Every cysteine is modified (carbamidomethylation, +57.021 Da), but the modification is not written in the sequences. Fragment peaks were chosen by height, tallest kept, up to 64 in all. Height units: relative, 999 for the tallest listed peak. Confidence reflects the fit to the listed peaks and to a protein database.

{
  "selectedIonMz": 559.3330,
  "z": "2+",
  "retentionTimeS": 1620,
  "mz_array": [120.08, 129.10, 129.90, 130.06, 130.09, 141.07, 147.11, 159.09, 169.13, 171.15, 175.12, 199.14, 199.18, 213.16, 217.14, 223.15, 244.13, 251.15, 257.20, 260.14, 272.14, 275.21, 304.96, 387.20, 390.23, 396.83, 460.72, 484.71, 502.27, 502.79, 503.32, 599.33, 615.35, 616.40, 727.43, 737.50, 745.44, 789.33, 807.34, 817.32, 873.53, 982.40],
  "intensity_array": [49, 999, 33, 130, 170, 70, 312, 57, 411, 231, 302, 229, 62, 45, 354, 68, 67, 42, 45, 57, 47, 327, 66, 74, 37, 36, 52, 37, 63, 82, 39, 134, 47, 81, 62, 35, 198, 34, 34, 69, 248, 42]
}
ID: LMKEILDKK (99%)
PTMs: none
Elemental formula: C50H92N12O14S
Matched intensity: 55%
Backbone bonds with an ion: 8 of 8
Protein match: Heat shock protein HSP 90-beta (Hsp90ab1, P11499)
Location: 566-574
Protein's organism: Mus musculus
Measured neutral mass: 1116.651 Da
Order not fixed by the main ion series: none
Fragment ions:
y1-H2O 129.10
a2 217.14
y2 275.21
y1 147.11
y7 873.53
y6 745.44
y1-NH3 130.09
y8++ 502.79
y5 616.40
b4 502.27
y6-H2O 727.43
b5 615.35
y2-H2O 257.20
y4 503.32
y3 390.23

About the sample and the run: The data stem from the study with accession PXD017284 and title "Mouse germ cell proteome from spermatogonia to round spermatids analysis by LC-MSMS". Material from Mus musculus was analysed. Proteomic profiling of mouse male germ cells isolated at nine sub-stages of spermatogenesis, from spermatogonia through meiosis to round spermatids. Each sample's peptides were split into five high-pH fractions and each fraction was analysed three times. Sample details: material: male germ cells; fraction: fraction 5. Protease used: trypsin. The instrument was Q Exactive HF, and the fragmentation method was HCD.